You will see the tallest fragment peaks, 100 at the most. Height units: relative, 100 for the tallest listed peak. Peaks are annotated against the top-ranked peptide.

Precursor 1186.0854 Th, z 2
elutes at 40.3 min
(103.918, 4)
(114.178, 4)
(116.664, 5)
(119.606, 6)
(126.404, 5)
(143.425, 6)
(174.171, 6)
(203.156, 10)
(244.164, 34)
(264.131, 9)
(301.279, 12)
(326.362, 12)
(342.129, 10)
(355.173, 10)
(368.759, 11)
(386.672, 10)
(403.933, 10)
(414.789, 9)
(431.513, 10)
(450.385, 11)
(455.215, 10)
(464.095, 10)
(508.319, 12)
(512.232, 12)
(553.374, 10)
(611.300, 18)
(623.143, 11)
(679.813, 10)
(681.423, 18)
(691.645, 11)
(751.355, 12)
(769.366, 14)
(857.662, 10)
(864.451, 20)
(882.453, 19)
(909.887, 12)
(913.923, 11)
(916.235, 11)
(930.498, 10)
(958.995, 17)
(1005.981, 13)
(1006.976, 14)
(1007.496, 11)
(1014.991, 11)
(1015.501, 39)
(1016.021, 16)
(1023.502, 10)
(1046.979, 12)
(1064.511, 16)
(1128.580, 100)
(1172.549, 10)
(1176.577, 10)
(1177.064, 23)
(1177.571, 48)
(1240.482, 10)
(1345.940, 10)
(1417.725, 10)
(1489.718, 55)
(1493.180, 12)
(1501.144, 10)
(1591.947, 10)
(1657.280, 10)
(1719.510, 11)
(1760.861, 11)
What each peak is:
y2	244.164
y5	553.374
y7	681.423
y14	1489.718
y17	1760.861
y19 2+	958.995
y22 2+	1128.580
b3	342.129
b4	455.215
b5	512.232
b6	611.300
b8	769.366
b9	882.453
b20 2+	1014.991
b21 2+	1064.511
b8-H2O	751.355
b9-H2O	864.451
b20-H2O 2+	1005.981
parent-H2O 2+	1177.064
parent-NH3 2+	1177.571
Interpretation: DPELGVGTLPEHDSQDAGPIVPK
Match probability: 99%
Modified residues: none
Precursor error: -5.9 ppm
Neutral mass: 2370.156 Da
Residues the ladder does not order: P2-E3, G7-T8, P10-D16, A17-G18, P19-I20, P22-K23

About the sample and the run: Sample conditions: run type: standard. Fragment ions were generated by HCD. Source: synthetic peptides.